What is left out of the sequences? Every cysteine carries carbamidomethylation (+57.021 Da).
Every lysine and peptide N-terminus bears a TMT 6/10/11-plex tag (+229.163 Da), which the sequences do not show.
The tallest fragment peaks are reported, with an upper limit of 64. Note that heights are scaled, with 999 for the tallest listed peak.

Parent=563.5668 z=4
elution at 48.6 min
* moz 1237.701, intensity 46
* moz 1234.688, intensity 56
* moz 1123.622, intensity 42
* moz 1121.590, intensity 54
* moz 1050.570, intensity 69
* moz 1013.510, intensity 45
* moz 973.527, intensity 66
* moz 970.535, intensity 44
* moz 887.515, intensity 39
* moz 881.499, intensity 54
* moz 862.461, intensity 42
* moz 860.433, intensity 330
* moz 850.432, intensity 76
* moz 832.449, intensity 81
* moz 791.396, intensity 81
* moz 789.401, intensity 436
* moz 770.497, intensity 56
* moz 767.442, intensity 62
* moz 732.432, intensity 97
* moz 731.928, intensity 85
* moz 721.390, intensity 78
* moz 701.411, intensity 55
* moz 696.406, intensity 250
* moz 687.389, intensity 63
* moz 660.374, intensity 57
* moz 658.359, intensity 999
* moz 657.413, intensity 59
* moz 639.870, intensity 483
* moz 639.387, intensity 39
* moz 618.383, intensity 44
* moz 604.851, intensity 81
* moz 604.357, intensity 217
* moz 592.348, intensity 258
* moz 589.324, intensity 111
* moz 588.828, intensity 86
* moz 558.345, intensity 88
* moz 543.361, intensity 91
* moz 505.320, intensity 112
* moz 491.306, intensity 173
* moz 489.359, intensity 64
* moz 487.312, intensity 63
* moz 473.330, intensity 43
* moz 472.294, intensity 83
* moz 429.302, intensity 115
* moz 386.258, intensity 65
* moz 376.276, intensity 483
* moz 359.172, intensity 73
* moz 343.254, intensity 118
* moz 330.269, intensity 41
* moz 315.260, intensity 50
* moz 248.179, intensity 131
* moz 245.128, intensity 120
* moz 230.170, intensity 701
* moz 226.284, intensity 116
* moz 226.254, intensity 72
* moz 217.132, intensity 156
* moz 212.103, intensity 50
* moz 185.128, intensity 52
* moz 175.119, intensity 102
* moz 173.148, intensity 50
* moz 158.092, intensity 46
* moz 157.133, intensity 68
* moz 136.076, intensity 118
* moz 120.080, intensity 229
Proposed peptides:
* LEADMALAKEESEK (confidence 99%)
Mods: only the fixed ones | Monoisotopic mass: 2250.2386 Da | Explained intensity: 64% | Cleavages seen: 12 of 13 | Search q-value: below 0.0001 | Protein's organism: Homo sapiens | Residues whose order the peaks leave open: A3-D4
Interpreted peaks:
- 157.133: int AL-CO
- 185.128: int AL
- 230.170: cleaved tag
- 315.260: a1
- 343.254: b1
- 376.276: y1
- 429.302: int AK
- 472.294: b2
- 487.312: y2-H2O
- 505.320: y2
- 558.345: int AKE
- 592.348: y3
- 604.357: y6^2+
- 639.870: y7^2+
- 658.359: b4
- 687.389: int AKEE
- 696.406: y8^2+
- 701.411: b9^2+
- 721.390: y4
- 731.928: y9^2+
- 732.432: y9^2+ iso1
- 789.401: b5
- 850.432: y5
- 860.433: b6
- 973.527: b7

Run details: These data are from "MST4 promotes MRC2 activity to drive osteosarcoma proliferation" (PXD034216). The material is from Homo sapiens. Peptides were generated by digestion with trypsin. The measurements used Orbitrap Fusion as the mass spectrometer and HCD for fragmentation.